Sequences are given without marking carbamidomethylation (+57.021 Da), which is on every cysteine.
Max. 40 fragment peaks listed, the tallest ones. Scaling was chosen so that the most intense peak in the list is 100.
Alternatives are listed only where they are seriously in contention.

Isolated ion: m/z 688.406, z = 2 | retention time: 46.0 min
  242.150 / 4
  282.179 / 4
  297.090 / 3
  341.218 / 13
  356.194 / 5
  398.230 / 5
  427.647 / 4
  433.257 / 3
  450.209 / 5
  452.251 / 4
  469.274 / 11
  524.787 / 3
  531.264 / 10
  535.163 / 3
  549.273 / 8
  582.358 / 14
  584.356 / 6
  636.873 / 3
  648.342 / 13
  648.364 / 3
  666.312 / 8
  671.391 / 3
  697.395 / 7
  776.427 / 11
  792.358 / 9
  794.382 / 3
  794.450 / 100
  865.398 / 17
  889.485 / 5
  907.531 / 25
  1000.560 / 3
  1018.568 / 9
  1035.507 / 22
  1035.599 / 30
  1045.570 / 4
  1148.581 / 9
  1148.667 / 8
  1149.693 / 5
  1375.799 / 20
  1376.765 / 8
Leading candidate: NLIQLPNHTVVK [fairly confident]
PTMs: none
Monoisotopic mass: 1374.7983 Da
Matched intensity: 65%
Bonds covered: 5 of 11
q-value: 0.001
From protein: Protein ABHD14A isoform X1 (abhd14a, A0A8C1BVT1)
Location: 233-244
Order not fixed by the main ion series: N1-L2, N7-K12
Marked peaks:
242.15: int. IQ
341.22: b3
450.21: int. PNHT
452.25: b4-NH3
469.27: b4
549.27: int. PNHTV
582.36: b5
648.34: int. PNHTVV
697.40: y6
776.43: b7-NH3
794.45: y7
907.53: y8
1018.57: y9-NH3
1035.60: y9
1148.67: y10
1375.80: precursor

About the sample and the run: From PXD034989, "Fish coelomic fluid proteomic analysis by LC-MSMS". Digestion was done with trypsin. The experiment used timsTOF Pro as its mass spectrometer.